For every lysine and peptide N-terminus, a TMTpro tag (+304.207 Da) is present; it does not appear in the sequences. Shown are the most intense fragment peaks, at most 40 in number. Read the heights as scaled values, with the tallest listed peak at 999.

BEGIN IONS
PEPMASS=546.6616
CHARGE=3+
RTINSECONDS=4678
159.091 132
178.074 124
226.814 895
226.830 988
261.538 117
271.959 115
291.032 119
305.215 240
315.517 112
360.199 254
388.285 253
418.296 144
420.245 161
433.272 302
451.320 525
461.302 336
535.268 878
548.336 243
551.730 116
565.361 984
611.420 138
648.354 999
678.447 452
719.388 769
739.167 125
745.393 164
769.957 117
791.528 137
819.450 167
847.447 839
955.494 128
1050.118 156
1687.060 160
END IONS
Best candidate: DDIAQLLNK (0.99)
Modifications: only the fixed ones; Theoretical neutral mass: 1636.9645 Da; Backbone bonds with an ion: 8 of 8; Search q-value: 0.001; Neutral mass: 1636.963 Da; Residues the ladder does not order: none
Assignments:
m/z 305.22: intact tag
m/z 420.25: b1
m/z 451.32: y1
m/z 535.27: b2
m/z 548.34: y2-NH3
m/z 565.36: y2
m/z 648.35: b3
m/z 678.45: y3
m/z 719.39: b4
m/z 791.53: y4
m/z 819.45: a5
m/z 847.45: b5

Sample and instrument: The enzyme used for digestion was trypsin. The instrument used was Orbitrap Fusion Lumos.